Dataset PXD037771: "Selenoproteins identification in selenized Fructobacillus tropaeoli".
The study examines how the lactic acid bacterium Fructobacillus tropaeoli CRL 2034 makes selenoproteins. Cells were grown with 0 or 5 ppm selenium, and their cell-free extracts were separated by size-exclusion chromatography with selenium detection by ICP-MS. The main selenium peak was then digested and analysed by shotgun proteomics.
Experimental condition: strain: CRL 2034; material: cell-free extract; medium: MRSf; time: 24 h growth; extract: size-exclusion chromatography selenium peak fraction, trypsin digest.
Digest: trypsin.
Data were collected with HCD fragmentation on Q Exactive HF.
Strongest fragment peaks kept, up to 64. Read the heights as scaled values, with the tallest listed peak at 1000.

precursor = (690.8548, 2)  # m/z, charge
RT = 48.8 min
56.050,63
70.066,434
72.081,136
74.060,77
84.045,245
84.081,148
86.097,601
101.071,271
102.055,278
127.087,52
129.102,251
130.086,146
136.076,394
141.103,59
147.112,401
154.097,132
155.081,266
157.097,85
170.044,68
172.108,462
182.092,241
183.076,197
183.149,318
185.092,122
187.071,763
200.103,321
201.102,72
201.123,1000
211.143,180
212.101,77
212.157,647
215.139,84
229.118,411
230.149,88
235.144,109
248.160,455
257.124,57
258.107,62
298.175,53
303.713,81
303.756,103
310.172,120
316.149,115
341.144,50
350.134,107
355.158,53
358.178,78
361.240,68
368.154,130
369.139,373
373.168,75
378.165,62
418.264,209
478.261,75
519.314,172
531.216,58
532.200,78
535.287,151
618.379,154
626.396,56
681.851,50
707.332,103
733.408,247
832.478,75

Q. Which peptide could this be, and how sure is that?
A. QAGEYVDVTGITK
Conf.: 99%

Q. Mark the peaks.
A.
mz,ion
72.081,imm. V
74.060,imm. T
84.045,imm. E-H2O
84.081,imm. K-NH3
86.097,imm. L/I
101.071,a1+
102.055,imm. E
129.102,y1-H2O+
130.086,y1-NH3+
136.076,imm. Y
147.112,y1+
172.108,a2+
182.092,b2-H2O+
183.076,b2-NH3+
187.071,internal GE
200.103,b2+
201.123,internal VT
215.139,internal IT
230.149,y2-H2O+
248.160,y2+
257.124,b3+
258.107,internal AGE
316.149,internal DVT
350.134,internal GEY
361.240,y3+
368.154,b4-H2O+
369.139,b4-NH3+
373.168,internal DVTG
378.165,internal YVD
418.264,y4+
519.314,y5+
531.216,b5-H2O+
532.200,b5-NH3+
618.379,y6+
681.851,p-H2O++
733.408,y7+
832.478,y8+

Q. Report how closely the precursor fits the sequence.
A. Calc. m/z 690.8539, error +1.3 ppm.

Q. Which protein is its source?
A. Large ribosomal subunit protein uL3 (rplC, A0A3F3H460), residues 102 to 114.

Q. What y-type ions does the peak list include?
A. y1, y2, y3, y4, y5, y6, y7 and y8.

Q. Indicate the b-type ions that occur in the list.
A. b2 and b3.